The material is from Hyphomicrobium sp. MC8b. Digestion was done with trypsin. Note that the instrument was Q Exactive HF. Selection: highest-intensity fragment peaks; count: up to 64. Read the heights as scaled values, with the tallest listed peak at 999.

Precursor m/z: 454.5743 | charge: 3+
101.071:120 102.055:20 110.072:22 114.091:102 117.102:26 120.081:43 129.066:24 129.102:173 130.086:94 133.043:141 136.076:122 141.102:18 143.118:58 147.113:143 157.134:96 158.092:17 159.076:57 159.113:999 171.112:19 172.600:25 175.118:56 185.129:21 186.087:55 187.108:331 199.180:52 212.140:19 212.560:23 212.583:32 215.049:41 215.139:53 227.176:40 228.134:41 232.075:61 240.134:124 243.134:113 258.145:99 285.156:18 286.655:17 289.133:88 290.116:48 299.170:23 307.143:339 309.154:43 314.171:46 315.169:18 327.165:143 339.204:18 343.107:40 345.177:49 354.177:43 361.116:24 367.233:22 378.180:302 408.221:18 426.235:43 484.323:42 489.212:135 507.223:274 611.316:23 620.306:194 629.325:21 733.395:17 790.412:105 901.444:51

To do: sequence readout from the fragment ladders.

Precursor at m/z 454.5743 and 3+, hence neutral mass 1360.701 Da.

y-ion ladder, read starting at the C-terminus, from H2O plus a proton (19.018):
y1 147.113: +128.095 = K
y2 307.143: +160.030 = C(+57.02)
y3 378.180: +71.037 = A
y4 507.223: +129.043 = E
y5 620.306: +113.083 = L/I
y6 733.395: +113.089 = L/I
y7 790.412: +57.017 = G
Mass difference, last y ion to MH+: 571.30 = an unread stretch

b series read N-terminus first; origin at a proton (1.007):
b2 187.108: +186.101 = perhaps S + V (order unknown)
b3 258.145: +71.037 = A
b4 345.177: +87.032 = S
b(n) 629.325: +284.148 = perhaps Q + R (order unknown)

Between the cleavages of b 345.177 and y 790.412, by the precursor mass: 227.13 = perhaps A + R, or L/I + N, or Q + V (order unknown)

What the steps support is (186.101 Da)AS(227.13 Da)GLLEAC[Carbamidomethyl]K; they leave the rest open. Read L as L or I.

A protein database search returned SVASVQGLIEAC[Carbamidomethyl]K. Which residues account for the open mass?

186.101 Da is SV, whose residues add up to 186.100.
227.13 Da is VQ, whose residues add up to 227.127.
The whole peptide comes to 1360.702 Da, against 1360.701 measured.

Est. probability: 0.99
Fragment ions: a2 = 159.11, y2 = 307.14, b2 = 187.11, y3 = 378.18, y4 = 507.22, y5 = 620.31, y1-H2O = 129.10, b4-H2O = 327.17, y1 = 147.11, C(cam) immonium = 133.04, y4-H2O = 489.21, b3-H2O = 240.13, Q immonium = 101.07, internal IE = 243.13, y7 = 790.41, b3 = 258.15, y1-NH3 = 130.09, y2-H2O = 289.13, internal AC[Carbamidomethyl] = 232.08, internal VA-CO = 143.12, internal AS = 159.08, internal QG = 186.09, internal IE-CO = 215.14, internal LI-CO = 199.18, y8-NH3 = 901.44, b4 = 345.18, y2-NH3 = 290.12, internal IEA = 314.17, b5-H2O = 426.24, internal VQ = 228.13, internal LI = 227.18, internal EAC[Carbamidomethyl]-H2O = 343.11, internal EAC[Carbamidomethyl] = 361.12, b7-H2O = 611.32, internal QGL = 299.17, b7 = 629.33, E immonium = 102.06, internal VA = 171.11, internal SVQ = 315.17, internal VQG = 285.16, y6 = 733.40, internal QG-CO = 158.09